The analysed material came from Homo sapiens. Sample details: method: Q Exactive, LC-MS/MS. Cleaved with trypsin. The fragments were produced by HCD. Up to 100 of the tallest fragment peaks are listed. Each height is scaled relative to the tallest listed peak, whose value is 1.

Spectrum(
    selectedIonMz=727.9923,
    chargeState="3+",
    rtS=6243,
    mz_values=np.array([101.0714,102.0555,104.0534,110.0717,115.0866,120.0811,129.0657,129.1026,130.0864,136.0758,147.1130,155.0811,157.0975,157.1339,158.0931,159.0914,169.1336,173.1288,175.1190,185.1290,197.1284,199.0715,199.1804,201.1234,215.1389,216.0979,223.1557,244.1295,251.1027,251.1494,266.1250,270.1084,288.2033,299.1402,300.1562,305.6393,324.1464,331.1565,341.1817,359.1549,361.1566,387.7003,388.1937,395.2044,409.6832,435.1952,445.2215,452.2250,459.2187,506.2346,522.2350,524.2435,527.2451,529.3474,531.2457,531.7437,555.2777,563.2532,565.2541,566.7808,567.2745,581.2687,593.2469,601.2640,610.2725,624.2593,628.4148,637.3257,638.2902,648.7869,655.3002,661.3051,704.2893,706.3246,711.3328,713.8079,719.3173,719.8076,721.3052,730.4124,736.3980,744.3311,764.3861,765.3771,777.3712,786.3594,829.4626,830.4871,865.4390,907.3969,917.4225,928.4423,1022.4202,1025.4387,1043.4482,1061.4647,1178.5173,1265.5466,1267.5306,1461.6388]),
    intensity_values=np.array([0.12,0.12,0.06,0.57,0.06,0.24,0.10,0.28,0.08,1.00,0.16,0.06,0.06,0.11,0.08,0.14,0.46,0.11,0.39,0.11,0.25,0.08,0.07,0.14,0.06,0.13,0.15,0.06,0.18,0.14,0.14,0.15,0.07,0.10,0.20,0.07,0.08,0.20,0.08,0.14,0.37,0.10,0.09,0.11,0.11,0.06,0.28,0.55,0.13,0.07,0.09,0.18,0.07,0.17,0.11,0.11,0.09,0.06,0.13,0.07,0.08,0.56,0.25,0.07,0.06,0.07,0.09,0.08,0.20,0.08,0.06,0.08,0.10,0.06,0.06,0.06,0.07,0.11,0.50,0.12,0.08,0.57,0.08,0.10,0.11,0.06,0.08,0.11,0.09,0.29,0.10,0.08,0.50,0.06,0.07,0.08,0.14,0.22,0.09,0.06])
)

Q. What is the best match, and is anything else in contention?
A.
* PGDWHQPVSGVDYYEGGYR (prob. 0.99)

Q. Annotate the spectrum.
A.
- imm. Q, 101.0714
- imm. E, 102.0555
- imm. H, 110.0717
- internal GV-CO, 129.1026
- imm. Y, 136.0758
- b2, 155.0811
- internal GV, 157.0975
- y1-NH3, 158.0931
- imm. W, 159.0914
- internal PV-CO, 169.1336
- y1, 175.1190
- internal PV, 197.1284
- internal VSG, 244.1295
- internal HQ, 266.1250
- b3, 270.1084
- internal WH, 324.1464
- internal PVSG, 341.1817
- internal SGVD, 359.1549
- b6²⁺, 361.1566
- y3, 395.2044
- b7²⁺, 409.6832
- y4-NH3, 435.1952
- y4, 452.2250
- b8²⁺, 459.2187
- b10-H2O²⁺, 522.2350
- b10²⁺, 531.2457
- b10²⁺ iso1, 531.7437
- internal PVSGVD, 555.2777
- y5-H2O, 563.2532
- a5, 565.2541
- y5, 581.2687
- b5, 593.2469
- b12²⁺, 638.2902
- b6, 721.3052
- y6, 744.3311
- y14-H2O²⁺, 786.3594
- y7, 907.3969
- b8, 917.4225
- y8, 1022.4202
- y10, 1178.5173
- y11, 1265.5466

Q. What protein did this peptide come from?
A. Protein transport protein Sec16B (SEC16B, Q96JE7), residues 76 to 94.

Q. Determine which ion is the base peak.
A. Ion: imm. Y. m/z: 136.0758. Corresponds to the immonium ion of tyrosine.

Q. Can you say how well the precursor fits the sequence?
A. The calculated value is m/z 727.9923, and the resulting error is -0.1 ppm.